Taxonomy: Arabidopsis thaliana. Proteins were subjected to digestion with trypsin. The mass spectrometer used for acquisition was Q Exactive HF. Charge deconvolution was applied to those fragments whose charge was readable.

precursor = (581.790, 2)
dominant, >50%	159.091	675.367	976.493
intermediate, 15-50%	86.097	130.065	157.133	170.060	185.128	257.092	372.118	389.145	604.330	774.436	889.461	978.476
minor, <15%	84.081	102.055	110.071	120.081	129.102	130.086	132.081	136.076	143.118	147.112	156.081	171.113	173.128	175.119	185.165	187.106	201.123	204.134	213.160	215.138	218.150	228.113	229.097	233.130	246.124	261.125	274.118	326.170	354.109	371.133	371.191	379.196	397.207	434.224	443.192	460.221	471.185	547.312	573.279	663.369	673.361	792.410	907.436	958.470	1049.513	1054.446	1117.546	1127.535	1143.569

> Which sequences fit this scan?
WSDVAGLESAK [confident, 99%]

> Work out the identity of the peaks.
84.08 immonium K-NH3 | 86.10 immonium L/I | 102.06 immonium E | 129.10 y1-H2O | 130.09 y1-NH3 | 143.12 internal-VA-CO | 147.11 y1 | 159.09 immonium W | 171.11 internal-VA | 201.12 y2-NH3 | 218.15 y2 | 246.12 a2 | 274.12 b2 | 371.13 b3-H2O | 371.19 internal-AGLE | 389.15 b3 | 434.22 y4 | 547.31 y5 | 573.28 p-NH3²⁺ | 604.33 y6 | 675.37 y7 | 774.44 y8 | 889.46 y9 | 976.49 y10

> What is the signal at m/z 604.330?
At m/z 604.330 the ion is y6, which denotes the last 6 residues (GLESAK), charge 1+.